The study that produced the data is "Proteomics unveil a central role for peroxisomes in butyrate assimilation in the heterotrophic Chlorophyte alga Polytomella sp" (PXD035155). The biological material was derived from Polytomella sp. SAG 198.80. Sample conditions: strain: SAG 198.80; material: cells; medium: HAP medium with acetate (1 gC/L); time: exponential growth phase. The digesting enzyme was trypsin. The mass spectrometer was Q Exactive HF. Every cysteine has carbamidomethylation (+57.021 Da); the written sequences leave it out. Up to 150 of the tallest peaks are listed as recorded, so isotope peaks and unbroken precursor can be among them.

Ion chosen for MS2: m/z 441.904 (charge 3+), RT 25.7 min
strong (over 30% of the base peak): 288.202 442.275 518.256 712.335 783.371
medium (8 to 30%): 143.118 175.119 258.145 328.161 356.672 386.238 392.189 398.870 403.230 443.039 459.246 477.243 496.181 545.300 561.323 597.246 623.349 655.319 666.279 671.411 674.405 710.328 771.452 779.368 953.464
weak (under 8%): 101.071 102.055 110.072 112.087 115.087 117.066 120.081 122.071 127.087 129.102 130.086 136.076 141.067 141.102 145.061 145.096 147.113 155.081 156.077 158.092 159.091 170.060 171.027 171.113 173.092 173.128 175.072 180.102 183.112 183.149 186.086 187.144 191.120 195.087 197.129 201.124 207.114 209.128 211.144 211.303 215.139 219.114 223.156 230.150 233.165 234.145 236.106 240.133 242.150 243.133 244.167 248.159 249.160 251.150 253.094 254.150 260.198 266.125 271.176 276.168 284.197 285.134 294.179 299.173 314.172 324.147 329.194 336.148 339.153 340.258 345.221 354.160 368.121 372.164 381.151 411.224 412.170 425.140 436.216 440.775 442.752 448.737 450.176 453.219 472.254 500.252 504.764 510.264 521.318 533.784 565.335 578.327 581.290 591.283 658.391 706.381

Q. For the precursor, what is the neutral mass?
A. Mass (neutral) 1322.690 Da, computed as (m/z − 1.00728) × 3.

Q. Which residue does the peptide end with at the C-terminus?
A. R (arginine).

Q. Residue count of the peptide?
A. Number of residues: 13.

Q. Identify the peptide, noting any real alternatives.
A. SGLLGIAGHN[Deamidated]DLR (99%)

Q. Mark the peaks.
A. 175.119: y1, 288.202: y2, 403.230: y3, 518.256: y4, 655.319: y5, 328.161: y5^2, 712.335: y6, 356.672: y6^2, 783.371: y7, 392.189: y7^2, 448.737: y8^2, 477.243: y9^2, 533.784: y10^2, 145.061: b2, 258.145: b3, 158.092: y1-NH3, 271.176: y2-NH3, 240.133: b3-H2O, 117.066: a2, 230.150: a3, 143.118: int. GL-CO, 171.113: int. GL, 195.087: int. GH, 242.150: int. GIA, 253.094: int. HN[Deamidated], 266.125: int. AGH, 284.197: int. GLL, 299.173: int. GIAG, 368.121: int. HN[Deamidated]D, 381.151: int. AGHN[Deamidated], 425.140: int. GHN[Deamidated]D, 110.072: immonium H, 112.087: immonium R-NH3

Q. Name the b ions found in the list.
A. b2 and b3.

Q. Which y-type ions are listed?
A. y1, y2, y3, y4, y5, y6, y7, y8, y9 and y10.